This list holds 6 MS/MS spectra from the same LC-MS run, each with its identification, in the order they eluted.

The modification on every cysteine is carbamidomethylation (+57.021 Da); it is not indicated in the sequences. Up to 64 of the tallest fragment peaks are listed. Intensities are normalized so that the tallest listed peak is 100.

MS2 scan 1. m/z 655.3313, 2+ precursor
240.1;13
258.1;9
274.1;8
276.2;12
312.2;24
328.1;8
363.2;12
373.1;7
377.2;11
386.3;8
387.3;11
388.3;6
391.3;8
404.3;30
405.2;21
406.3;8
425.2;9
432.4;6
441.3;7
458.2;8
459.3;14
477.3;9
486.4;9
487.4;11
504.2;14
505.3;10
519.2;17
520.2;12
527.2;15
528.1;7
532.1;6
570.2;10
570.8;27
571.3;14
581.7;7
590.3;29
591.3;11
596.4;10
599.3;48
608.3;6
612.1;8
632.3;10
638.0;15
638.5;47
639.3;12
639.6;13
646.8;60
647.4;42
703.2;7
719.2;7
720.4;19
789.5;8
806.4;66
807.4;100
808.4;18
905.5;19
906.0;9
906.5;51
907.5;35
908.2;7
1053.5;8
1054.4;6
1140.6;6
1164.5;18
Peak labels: y2 276.2, y3 404.3, y4 519.2, y5 590.3, y6 719.2, y7 806.4, y8 905.5, y10++ 570.2, y11++ 599.3, b3 258.1, b4 405.2, b5 504.2, b7 720.4, b9 906.5, y3-H2O 386.3, b3-H2O 240.1, b5-H2O 486.4, a4 377.2, b4-H2O or y3-NH3 387.3, b9 13C 907.5
Best match: LGSFVSEADKEK
Chance of being right: 0.99
Protein: Heat shock protein 70 (AB1Y20_014530, A0AB34IAS9) | Position in protein: 657-668 | Species: Prymnesium parvum

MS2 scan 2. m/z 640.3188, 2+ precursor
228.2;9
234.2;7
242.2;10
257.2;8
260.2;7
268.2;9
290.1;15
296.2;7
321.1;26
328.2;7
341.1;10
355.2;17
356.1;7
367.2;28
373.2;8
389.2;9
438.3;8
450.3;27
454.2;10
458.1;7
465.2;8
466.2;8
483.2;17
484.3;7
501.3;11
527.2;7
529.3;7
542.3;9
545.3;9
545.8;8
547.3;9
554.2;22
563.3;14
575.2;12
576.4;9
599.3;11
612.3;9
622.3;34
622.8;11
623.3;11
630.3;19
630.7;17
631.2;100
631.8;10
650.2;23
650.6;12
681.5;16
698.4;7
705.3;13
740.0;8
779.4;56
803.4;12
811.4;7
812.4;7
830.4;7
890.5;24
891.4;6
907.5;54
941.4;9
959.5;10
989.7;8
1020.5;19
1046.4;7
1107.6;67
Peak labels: y2 234.2, y3 321.1, y4 450.3, y5 563.3, y6 650.2, y7 779.4, y8 907.5, y8++ 454.2, y9 1020.5, y10 1107.6, y10++ 554.2, b3 260.2, b4 373.2, b5 501.3, b6 630.3, b8 830.4, b9 959.5, b10 1046.4, y8-NH3 890.5, b3-H2O 242.2, b4-H2O 355.2, b5-H2O 483.2, b6-H2O 612.3, b9-H2O 941.4, y5-H2O or y10-H2O++ 545.3, parent-H2O++ 631.2, y8-NH3 13C 891.4
Best match: TASLQESLESSK
Chance of being right: 0.99
Protein: Uncharacterized protein (AB1Y20_010673, A0AB34IS24) | Position in protein: 163-174 | Species: Prymnesium parvum

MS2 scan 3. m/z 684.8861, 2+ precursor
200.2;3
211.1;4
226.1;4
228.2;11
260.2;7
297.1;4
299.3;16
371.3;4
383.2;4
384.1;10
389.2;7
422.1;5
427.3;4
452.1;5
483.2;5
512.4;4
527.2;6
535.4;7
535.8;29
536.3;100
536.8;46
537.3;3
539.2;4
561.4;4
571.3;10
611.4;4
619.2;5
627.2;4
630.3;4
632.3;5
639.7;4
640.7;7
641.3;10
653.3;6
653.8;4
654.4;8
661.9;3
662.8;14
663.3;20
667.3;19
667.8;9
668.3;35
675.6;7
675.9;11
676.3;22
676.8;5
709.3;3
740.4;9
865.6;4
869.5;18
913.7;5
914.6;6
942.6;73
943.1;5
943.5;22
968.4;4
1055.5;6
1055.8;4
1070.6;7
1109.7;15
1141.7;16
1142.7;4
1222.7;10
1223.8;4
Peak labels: y2 260.2, y3 389.2, y8 942.6, y9++ 536.3, y10 1141.7, y10++ 571.3, b2 228.2, b3 299.3, b4 427.3, b6 653.3, b8 865.6, b10 1109.7, b11 1222.7, y3-H2O 371.3, b2-NH3 211.1, a2 200.2, parent-H2O++ 675.9, y10 13C 1142.7, b11 13C 1223.8
Best match: VQAKPELVDEIK
Chance of being right: 0.99
Protein: WIBG Mago-binding domain-containing protein (AB1Y20_016463, A0AB34IFY5) | Position in protein: 241-252 | Species: Prymnesium parvum

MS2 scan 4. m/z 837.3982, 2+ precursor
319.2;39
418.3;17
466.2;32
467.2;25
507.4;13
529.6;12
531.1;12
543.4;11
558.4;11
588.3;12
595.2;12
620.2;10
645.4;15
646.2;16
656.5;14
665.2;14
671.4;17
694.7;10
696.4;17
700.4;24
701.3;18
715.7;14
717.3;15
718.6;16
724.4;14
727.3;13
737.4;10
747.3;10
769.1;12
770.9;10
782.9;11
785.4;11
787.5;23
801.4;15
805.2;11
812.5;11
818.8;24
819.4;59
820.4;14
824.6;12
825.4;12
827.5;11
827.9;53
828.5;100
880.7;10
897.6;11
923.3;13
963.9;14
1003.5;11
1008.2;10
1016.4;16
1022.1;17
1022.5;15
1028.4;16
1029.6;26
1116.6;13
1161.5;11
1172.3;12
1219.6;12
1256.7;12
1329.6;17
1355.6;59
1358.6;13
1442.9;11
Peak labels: y3 319.2, y4 418.3, y5 531.1, y6 646.2, y9 1016.4, y12 1329.6, b7 787.5, b9 1028.4, b11 1256.7, b12 1355.6, parent-H2O++ 828.5
Best match: (ac)-TSNPSEEQLDLVSGR
Chance of being right: 0.99
Protein: Uncharacterized protein (AB1Y20_011352, A0AB34IML7) | Position in protein: 2-16 | Species: Prymnesium parvum

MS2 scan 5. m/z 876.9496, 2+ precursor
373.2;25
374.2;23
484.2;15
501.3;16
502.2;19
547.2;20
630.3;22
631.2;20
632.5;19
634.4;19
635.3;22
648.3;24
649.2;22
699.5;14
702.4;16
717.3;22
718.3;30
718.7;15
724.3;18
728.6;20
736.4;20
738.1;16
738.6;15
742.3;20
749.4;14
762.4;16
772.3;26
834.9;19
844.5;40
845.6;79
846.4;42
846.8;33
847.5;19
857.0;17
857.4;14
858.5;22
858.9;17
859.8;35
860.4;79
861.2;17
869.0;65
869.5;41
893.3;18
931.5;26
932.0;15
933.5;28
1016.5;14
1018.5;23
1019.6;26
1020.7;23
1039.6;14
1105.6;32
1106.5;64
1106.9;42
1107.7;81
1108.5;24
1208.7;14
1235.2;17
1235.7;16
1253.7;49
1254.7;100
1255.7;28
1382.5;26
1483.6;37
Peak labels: y5 547.2, y6 634.4, y8 844.5, y9 931.5, y10 1018.5, y11 1105.6, b4 373.2, b5 501.3, b6 648.3, b5-NH3 484.2, b6-H2O 630.3, b7-H2O 717.3, b7-NH3 718.3
Best match: SLATQFSSSPLSSELAK
Chance of being right: 0.90
Protein: Mitochondrial-processing peptidase subunit beta (AB1Y20_022992, A0AB34JEX8) | Position in protein: 296-312 | Species: Prymnesium parvum

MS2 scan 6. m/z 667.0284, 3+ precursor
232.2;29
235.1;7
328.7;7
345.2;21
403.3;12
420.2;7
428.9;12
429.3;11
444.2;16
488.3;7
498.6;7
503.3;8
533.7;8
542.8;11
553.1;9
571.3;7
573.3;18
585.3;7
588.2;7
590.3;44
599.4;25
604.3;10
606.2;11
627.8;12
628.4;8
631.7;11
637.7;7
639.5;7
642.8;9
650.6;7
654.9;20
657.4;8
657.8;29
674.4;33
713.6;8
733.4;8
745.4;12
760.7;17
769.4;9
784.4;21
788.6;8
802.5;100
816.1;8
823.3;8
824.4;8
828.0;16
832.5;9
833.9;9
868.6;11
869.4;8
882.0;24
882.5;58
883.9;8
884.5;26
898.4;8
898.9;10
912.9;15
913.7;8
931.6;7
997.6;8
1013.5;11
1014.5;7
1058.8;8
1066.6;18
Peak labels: y2 232.2, y3 345.2, y4 444.2, y5 573.3, y6 674.4, y7 745.4, y8 802.5, b9 997.6, b10++ 542.8, b11++ 599.4, b12++ 627.8, b16++ 828.0, b17++ 884.5, b18++ 912.9, y6-NH3 657.4, y8-H2O 784.4, b11-H2O++ 590.3, b15-H2O++ 769.4
Best match: VAEQQSLLQSLGATEVIGR
Chance of being right: 0.99
Protein: Enoyl reductase (ER) domain-containing protein (AB1Y20_015455, A0AB34JYF5) | Position in protein: 219-237 | Species: Prymnesium parvum

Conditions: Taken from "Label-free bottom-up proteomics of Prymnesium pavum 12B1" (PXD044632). The origin of the sample is Prymnesium parvum. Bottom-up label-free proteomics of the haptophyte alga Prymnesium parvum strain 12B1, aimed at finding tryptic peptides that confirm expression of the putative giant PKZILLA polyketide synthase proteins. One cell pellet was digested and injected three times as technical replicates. Sample conditions: strain: 12B1; material: lyophilized cell pellet; extract: tryptic peptides (urea/SDS lysate). Proteins were proteolysed with trypsin. The measurements used Orbitrap Fusion as the mass spectrometer and CID for fragmentation. Fragment tolerance: 0.5 m/z.